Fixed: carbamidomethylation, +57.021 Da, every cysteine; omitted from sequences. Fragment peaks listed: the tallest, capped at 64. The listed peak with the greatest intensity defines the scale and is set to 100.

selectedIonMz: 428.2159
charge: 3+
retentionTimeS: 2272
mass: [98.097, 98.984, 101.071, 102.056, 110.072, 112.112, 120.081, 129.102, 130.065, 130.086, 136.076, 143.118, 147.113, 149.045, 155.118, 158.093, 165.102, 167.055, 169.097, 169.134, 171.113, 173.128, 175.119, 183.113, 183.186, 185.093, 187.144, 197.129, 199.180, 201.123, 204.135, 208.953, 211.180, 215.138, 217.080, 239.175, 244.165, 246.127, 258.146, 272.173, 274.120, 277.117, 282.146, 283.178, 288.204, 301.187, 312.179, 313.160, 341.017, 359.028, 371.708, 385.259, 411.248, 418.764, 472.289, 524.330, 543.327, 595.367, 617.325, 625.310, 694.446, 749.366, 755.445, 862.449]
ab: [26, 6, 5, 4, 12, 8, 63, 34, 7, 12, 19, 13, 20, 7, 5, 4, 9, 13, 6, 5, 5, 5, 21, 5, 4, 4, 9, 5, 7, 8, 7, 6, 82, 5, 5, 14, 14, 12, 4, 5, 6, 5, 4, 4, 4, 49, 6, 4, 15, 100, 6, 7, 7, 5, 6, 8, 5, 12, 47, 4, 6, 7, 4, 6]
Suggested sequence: FCLLSKEEEK
How sure: 0.90
Theoretical neutral mass: 1281.6275 Da | Intensity explained: 18% | Precursor neutral mass: 1281.626 Da | Order not shown by the fragments: F1-L3, S5-E9
Matched peaks:
  120.081 Imm-F
  129.102 y(1)-H2O
  147.113 y(1)
  130.086 y(1)-NH3
  749.366 y(6)
  862.449 y(7)
  102.056 Imm-E
  258.146 y(2)-H2O

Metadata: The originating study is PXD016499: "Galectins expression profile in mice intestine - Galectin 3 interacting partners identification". Sample origin: Mus musculus. Experimental condition: strain: C57BL/6; material: jejunum enterocytes. Digestion of the proteins employed trypsin. Fragmentation technique: HCD.